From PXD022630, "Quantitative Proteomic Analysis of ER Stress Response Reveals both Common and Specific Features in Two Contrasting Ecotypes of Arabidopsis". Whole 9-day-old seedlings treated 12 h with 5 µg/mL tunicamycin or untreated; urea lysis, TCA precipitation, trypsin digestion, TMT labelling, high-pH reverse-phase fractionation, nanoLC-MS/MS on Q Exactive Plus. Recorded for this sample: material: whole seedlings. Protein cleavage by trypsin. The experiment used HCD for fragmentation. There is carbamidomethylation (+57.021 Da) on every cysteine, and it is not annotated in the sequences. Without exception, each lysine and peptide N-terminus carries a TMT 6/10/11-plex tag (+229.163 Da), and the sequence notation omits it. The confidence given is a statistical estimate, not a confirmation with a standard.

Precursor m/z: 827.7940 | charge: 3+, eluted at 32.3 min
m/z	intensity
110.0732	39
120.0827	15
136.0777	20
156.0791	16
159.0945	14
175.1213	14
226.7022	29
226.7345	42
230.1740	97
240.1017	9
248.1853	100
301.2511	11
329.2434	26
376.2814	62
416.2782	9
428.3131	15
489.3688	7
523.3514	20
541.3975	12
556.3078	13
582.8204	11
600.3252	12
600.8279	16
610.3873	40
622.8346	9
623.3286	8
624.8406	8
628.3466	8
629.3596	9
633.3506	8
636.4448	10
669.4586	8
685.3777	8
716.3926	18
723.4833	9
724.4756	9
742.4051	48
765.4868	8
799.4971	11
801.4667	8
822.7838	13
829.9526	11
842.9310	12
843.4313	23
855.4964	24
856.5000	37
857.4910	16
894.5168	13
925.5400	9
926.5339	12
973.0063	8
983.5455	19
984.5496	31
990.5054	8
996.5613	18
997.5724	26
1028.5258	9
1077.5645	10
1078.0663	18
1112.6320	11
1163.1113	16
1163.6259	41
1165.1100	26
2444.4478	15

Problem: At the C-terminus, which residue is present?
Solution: The residue is lysine (K).

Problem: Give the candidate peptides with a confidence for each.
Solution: VSPDGGLQQSSTVADSISFK
Estimated probability: 99%

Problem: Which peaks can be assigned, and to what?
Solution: 120.0827 imm F, 230.1740 whole tag, 301.2511 a1+, 329.2434 b1+, 376.2814 y1+, 416.2782 b2+, 523.3514 y2+, 610.3873 y3+, 628.3466 b4+, 633.3506 y10-H2O++, 685.3777 b5+, 723.4833 y4+, 742.4051 b6+, 855.4964 b7+, 925.5400 y6+, 983.5455 b8+, 996.5613 y7+

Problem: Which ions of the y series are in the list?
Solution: y1, y2, y3, y4, y6 and y7.

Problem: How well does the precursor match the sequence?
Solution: The calculated m/z comes out at 827.7794, for an error of +17.6 ppm.

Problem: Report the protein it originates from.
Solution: 2-oxoadipate dioxygenase/decarboxylase, chloroplastic (At1g07040, Q9LMJ7), residues 288 to 307.

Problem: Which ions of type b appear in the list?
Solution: b1, b2, b4, b5, b6, b7 and b8.